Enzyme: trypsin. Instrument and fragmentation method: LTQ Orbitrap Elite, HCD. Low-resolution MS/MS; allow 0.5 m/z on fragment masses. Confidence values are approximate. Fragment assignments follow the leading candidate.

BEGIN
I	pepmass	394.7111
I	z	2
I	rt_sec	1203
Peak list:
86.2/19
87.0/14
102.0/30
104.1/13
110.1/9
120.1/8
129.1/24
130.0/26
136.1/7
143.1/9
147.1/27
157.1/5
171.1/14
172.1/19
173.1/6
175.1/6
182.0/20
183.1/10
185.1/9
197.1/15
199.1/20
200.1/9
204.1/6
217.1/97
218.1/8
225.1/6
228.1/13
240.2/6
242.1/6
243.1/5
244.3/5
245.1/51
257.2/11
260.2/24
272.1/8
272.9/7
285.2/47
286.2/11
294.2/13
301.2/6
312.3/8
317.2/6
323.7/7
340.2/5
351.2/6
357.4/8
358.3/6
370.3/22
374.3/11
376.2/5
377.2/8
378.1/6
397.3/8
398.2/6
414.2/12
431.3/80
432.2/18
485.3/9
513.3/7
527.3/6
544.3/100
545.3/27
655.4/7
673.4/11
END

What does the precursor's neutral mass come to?
787.408 Da = 2 × (m/z − 1.00728).

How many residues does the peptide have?
Peptide length = 7 residues.

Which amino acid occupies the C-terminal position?
K (lysine).

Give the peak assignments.
86.2 immonium L/I, 129.1 y1-H2O, 147.1 y1, 217.1 a2, 242.1 y2-H2O, 245.1 b2, 260.2 y2, 340.2 b3-H2O, 374.3 y3, 397.3 b4-H2O, 414.2 y4-NH3, 431.3 y4, 432.2 y4 M+1, 527.3 y5-NH3, 544.3 y5, 545.3 y5 M+1, 655.4 y6-H2O, 673.4 y6

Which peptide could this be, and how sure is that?
* DELGNLK (99%)

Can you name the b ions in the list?
b2.

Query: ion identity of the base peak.
The identity of the m/z 544.3 peak is y5: the last 5 residues (LGNLK), charge 1+.

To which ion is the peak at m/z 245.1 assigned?
The signal at m/z 245.1 is annotated b2: the first 2 residues (DE), charge 1+.